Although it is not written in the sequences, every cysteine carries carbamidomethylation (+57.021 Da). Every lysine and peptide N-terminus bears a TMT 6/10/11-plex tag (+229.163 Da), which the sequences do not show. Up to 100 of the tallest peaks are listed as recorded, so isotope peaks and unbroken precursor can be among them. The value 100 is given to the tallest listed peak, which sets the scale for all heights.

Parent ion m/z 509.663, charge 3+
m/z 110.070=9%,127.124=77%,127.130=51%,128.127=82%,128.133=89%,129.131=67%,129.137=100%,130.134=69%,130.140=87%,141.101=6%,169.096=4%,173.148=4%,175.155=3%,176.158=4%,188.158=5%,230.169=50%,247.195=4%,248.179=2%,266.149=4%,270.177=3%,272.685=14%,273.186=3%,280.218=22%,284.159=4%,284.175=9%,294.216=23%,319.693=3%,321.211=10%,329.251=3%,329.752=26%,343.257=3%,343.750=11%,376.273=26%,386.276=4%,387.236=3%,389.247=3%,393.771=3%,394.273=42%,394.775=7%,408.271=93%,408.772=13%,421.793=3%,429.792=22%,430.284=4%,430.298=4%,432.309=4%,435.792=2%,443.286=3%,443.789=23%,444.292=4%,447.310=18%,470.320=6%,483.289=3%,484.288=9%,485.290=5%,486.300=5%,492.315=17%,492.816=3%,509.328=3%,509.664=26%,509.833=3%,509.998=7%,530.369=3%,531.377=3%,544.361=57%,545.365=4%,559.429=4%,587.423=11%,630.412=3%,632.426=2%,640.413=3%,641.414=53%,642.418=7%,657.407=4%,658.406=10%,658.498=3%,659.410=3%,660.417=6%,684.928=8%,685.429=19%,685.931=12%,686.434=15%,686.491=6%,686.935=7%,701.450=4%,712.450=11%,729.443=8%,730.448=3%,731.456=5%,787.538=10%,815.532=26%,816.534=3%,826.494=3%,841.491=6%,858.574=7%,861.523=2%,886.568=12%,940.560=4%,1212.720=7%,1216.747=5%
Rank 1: KVEAPPAK
Reliability: 99%
Next best: none
Modifications: only the fixed ones
Intensity explained: 76%
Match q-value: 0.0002
Neutral mass: 1525.967 Da
Order not fixed by the main ion series: none
Annotated peaks:
376.27 → y1+
447.31 → y2+
544.36 → y3+
272.69 → y3++
641.41 → y4+
321.21 → y4++
712.45 → y5+
841.49 → y6+
940.56 → y7+
587.42 → b1+
294.22 → b1++
686.49 → b2+
343.75 → b2++
815.53 → b3+
408.27 → b3++
886.57 → b4+
443.79 → b4++
492.32 → b5++
430.28 → y2-NH3+
559.43 → a1+
658.50 → a2+
787.54 → a3+
858.57 → a4+
509.66 → p+++
141.10 → int AP-CO
169.10 → int AP
266.15 → int APP
230.17 → tag ion
127.12 → reporter
127.13 → reporter
128.13 → reporter
128.13 → reporter
129.13 → reporter
129.14 → reporter
130.13 → reporter
130.14 → reporter
273.19 → y3++ isotope
408.77 → b3++ isotope
444.29 → b4++ isotope
492.82 → b5++ isotope
510.00 → p+++ isotope
545.37 → y3+ isotope
642.42 → y4+ isotope
816.53 → b3+ isotope

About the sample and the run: Digestion was done with trypsin. The fragments were produced by HCD.